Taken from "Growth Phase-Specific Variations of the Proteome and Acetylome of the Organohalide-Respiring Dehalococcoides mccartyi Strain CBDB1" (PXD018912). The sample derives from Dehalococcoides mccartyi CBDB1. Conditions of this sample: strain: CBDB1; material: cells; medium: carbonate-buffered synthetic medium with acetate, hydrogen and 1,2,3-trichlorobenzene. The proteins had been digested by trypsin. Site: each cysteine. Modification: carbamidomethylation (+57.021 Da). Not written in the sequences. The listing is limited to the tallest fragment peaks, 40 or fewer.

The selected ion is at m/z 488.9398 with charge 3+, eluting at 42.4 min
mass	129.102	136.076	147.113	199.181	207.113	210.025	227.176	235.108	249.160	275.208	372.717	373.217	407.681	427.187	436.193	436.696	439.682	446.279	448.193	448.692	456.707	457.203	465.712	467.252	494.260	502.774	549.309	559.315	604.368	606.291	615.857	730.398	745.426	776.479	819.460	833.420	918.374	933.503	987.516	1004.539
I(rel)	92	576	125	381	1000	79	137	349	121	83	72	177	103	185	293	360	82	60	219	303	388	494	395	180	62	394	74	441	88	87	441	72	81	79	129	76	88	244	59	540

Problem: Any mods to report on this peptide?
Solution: None to report.

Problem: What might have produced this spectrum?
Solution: AYLIANSQSLEKK, probability 0.99

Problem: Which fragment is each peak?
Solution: a(2) 207.11 | imm Y 136.08 | y(9) 1004.54 | y(11)^2 615.86 | y(10)^2 559.32 | y(9)^2 502.77 | internal LI-CO 199.18 | b(2) 235.11 | y(8) 933.50 | y(8)^2 467.25 | internal LI 227.18 | y(7) 819.46 | y(1) 147.11 | y(1)-H2O 129.10 | y(5) 604.37 | y(2) 275.21 | y(9)-NH3^2 494.26 | y(9)-NH3 987.52

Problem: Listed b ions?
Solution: b2.

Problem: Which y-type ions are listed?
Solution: y1, y2, y5, y7, y8, y9, y10 and y11.